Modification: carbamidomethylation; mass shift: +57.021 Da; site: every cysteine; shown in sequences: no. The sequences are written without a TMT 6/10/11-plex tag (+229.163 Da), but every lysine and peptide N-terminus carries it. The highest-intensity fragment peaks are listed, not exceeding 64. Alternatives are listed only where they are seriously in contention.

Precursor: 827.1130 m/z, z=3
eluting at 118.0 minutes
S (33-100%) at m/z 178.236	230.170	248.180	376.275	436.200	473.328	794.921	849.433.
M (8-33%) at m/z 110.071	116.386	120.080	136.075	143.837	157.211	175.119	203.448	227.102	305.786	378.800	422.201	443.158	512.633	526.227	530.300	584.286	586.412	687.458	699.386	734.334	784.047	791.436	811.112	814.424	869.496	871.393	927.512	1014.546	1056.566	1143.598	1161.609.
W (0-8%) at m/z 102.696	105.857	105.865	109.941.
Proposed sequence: QGPSQSLSFPENYQTLPK [fairly confident, 90%]
PTMs: only the fixed ones
Molecular formula: C106[13C]8H177N25[15N]2O34
Theoretical neutral mass: 2478.3160 Da
Bonds covered: 8 of 17
Protein match: Pleckstrin homology domain containing A7 (PLEKHA5, A0ABI7XND1)
Position in protein: 505-522
Identified fragments:
y2	473.328
whole tag	230.170
y1	376.275
b7	927.512
F immonium	120.080
y4	687.458
b9	1161.609
b8	1014.546
b9-H2O	1143.598
y3	586.412
b6	814.424
Y immonium	136.075

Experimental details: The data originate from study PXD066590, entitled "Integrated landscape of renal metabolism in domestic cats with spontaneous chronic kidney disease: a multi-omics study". The analysed material came from Felis catus. Sample conditions: material: kidney cortex. Digestion protease: trypsin. Spectra from Orbitrap Fusion Lumos.